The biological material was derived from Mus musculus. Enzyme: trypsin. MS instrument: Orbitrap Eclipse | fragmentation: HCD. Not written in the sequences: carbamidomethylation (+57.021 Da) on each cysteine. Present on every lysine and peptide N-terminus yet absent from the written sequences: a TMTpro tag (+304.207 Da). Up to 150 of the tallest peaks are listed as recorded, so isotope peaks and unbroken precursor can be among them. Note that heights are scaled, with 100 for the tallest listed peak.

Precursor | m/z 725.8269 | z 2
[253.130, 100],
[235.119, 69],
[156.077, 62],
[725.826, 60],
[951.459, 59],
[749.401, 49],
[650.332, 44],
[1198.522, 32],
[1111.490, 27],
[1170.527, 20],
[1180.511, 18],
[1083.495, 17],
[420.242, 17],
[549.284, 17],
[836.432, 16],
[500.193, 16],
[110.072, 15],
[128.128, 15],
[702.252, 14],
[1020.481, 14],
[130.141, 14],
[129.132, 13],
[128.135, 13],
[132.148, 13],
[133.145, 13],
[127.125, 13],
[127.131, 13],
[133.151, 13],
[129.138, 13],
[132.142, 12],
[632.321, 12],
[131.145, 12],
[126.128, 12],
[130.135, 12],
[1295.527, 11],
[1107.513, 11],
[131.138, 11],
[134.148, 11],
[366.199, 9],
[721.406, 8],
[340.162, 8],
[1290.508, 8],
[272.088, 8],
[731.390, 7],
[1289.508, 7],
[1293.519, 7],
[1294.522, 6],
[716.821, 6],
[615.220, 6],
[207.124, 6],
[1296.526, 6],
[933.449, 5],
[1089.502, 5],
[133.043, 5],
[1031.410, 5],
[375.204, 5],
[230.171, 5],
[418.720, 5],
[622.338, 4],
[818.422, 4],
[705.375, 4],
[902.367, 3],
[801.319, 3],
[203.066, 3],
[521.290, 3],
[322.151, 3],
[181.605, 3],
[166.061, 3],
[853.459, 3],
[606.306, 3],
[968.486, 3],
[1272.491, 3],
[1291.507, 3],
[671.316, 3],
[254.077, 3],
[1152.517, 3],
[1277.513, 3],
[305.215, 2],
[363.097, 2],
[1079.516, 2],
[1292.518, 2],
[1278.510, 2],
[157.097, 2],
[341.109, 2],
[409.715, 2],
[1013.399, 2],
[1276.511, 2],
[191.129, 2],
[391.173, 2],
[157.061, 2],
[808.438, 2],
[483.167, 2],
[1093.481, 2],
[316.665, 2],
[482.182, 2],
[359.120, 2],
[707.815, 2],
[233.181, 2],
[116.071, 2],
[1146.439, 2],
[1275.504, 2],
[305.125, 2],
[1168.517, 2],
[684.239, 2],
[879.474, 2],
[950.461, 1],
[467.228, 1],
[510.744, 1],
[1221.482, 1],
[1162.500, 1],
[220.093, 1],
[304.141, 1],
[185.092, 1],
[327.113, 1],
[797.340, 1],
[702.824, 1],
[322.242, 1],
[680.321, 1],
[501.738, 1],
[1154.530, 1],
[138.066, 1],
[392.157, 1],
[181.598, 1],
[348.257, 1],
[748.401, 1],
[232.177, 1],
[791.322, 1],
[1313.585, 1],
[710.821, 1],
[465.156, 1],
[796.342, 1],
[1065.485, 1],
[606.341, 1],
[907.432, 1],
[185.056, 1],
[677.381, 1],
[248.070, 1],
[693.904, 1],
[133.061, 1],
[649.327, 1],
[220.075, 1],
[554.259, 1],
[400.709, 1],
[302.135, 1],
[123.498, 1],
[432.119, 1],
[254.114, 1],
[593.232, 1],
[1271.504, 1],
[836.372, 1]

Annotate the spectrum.
| m/z | ion |
|---|---|
| 156.077 | y1 |
| 253.130 | y2 |
| 340.162 | y3 |
| 500.193 | y4 |
| 615.220 | y5 |
| 702.252 | y6 |
| 801.319 | y7 |
| 902.367 | y8 |
| 1031.410 | y9 |
| 420.242 | b1 |
| 549.284 | b2 |
| 650.332 | b3 |
| 749.401 | b4 |
| 836.432 | b5 |
| 951.459 | b6 |
| 1111.490 | b7 |
| 1198.522 | b8 |
| 138.066 | y1-H2O |
| 235.119 | y2-H2O |
| 322.151 | y3-H2O |
| 482.182 | y4-H2O |
| 684.239 | y6-H2O |
| 392.157 | y7-H2O++ |
| 1013.399 | y9-H2O |
| 632.321 | b3-H2O |
| 731.390 | b4-H2O |
| 818.422 | b5-H2O |
| 933.449 | b6-H2O |
| 1093.481 | b7-H2O |
| 1180.511 | b8-H2O |
| 521.290 | a2 |
| 622.338 | a3 |
| 721.406 | a4 |
| 808.438 | a5 |
| 1083.495 | a7 |
| 1170.527 | a8 |
| 716.821 | precursor-H2O++ |
| 725.826 | precursor++ |
| 157.097 | int(SP-CO) |
| 185.056 | int(SD-H2O) |
| 185.092 | int(SP) |
| 203.066 | int(SD) |
| 220.075 | int(CS-CO) |
| 248.070 | int(CS) |
| 302.135 | int(VSD) |
| 363.097 | int(SDC) |
| 110.072 | H immonium |
| 133.043 | C(cam) immonium |
| 305.215 | cleaved tag |
| 126.128 | reporter |
| 127.125 | reporter |
| 127.131 | reporter |
| 128.128 | reporter |
| 128.135 | reporter |
| 129.132 | reporter |
| 129.138 | reporter |
| 130.135 | reporter |
| 130.141 | reporter |
| 131.138 | reporter |
| 131.145 | reporter |
| 132.142 | reporter |
| 132.148 | reporter |
| 133.145 | reporter |
| 133.151 | reporter |
| 134.148 | reporter |

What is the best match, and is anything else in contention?
DETVSDCSPH 99%

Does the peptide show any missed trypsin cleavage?
None present.

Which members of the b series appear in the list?
b1, b2, b3, b4, b5, b6, b7 and b8.

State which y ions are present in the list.
y1, y2, y3, y4, y5, y6, y7, y8 and y9.

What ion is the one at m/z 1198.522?
m/z: 1198.522 | Ion: b8 | Description: the first 8 residues (DETVSDCS), charge 1+